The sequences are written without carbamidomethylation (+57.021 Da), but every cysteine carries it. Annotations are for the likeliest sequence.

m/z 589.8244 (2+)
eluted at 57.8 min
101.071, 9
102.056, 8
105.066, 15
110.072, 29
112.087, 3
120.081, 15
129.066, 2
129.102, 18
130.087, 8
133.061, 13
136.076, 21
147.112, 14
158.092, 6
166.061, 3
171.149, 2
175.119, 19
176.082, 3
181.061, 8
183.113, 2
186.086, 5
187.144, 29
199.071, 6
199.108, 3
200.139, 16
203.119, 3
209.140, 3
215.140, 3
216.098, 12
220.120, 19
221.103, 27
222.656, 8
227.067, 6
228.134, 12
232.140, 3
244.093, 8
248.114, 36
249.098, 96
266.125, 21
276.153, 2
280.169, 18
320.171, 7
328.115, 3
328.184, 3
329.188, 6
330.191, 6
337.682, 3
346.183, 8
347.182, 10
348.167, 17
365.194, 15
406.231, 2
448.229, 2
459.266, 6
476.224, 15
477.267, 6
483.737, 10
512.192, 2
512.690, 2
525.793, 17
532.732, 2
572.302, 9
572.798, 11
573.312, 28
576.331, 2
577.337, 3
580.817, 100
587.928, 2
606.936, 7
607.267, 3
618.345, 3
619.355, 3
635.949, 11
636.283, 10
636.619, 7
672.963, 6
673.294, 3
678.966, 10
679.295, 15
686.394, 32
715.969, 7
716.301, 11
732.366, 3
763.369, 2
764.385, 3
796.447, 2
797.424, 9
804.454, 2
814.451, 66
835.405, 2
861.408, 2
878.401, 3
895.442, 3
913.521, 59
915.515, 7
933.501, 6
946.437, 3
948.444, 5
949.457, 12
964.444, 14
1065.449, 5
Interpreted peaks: y1 = 175.119 | y2 = 232.140 | y3 = 346.183 | y4 = 459.266 | y5 = 573.312 | y6 = 686.394 | y7 = 814.451 | y8 = 913.521 | y9²⁺ = 525.793 | b2 = 266.125 | b3 = 365.194 | y1-NH3 = 158.092 | y7-NH3 = 797.424 | b2-H2O = 248.114 | b2-NH3 = 249.098 | b3-H2O = 347.182 | b3-NH3 = 348.167 | b4-NH3 = 476.224 | a1 = 101.071 | precursor-H2O²⁺ = 580.817 | int. VQ-CO = 200.139 | int. VQ = 228.134 | H immonium = 110.072 | R-NH3 immonium = 112.087
Assignment: QHVQINLNGR
Est. probability: 0.99
Monoisotopic mass: 1177.6316 Da
Intensity explained: 54%
Source protein: RNA N(6)-adenosine-methyltransferase METTL16 (METTL16, Q86W50)
Position in protein: 32-41
Protein's organism: Homo sapiens
Stretches of unproven order: none

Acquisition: Species of origin: Homo sapiens. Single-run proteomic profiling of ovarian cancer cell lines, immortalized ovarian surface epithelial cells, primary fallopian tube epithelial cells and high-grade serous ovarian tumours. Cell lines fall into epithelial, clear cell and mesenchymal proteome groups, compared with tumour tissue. Sample details: material: cell line; strain: TOV112DR. The protein sample was treated with trypsin for digestion. The technique used to fragment the peptides was HCD.